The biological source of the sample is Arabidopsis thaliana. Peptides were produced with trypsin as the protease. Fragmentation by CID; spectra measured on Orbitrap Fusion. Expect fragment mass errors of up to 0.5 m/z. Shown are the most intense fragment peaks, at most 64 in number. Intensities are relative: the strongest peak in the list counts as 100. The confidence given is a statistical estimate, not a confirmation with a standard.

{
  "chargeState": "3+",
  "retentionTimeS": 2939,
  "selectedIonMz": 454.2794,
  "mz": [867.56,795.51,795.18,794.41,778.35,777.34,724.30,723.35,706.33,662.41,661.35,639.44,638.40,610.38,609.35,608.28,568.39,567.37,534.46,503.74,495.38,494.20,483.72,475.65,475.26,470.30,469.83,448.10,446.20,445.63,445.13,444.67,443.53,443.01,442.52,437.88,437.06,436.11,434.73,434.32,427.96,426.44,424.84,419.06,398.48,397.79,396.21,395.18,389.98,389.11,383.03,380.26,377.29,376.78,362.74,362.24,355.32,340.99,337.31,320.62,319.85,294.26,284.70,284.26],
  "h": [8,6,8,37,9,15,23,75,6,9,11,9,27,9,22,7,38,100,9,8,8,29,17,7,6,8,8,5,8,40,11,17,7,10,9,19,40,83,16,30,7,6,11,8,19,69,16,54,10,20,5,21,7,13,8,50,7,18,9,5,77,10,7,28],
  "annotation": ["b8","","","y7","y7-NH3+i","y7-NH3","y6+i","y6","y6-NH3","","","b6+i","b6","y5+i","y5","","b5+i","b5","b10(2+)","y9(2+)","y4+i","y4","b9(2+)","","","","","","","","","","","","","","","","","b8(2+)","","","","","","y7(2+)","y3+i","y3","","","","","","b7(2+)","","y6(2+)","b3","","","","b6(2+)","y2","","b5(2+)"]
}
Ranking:
  KLLVIANDVTFK	uncertain, 50%
  KLLIVANDVTFK	uncertain, 45%
Observed mass: 1359.816 Da